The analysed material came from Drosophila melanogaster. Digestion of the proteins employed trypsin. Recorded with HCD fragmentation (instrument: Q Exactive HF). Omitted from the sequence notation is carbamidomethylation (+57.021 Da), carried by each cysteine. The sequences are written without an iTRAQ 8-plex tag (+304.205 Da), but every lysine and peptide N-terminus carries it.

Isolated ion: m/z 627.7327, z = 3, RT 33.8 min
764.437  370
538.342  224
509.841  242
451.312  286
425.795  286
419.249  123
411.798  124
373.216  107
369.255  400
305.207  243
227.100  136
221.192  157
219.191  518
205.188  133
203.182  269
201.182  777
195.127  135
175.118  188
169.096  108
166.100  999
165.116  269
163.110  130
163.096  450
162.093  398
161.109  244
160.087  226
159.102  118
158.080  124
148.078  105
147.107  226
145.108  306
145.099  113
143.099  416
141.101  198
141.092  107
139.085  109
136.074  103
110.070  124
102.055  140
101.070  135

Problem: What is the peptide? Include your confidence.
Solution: KLPAVPESK
Assignment confidence: 0.99

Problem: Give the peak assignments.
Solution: 102.055 -> imm(E); 305.207 -> whole tag; 369.255 -> b1++; 425.795 -> b2++; 451.312 -> y1; 509.841 -> b4++; 538.342 -> y2; 764.437 -> y4

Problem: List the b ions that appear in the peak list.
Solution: b1, b2 and b4.

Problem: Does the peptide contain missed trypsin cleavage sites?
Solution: Missed cleavages: 1; C-terminal to K1.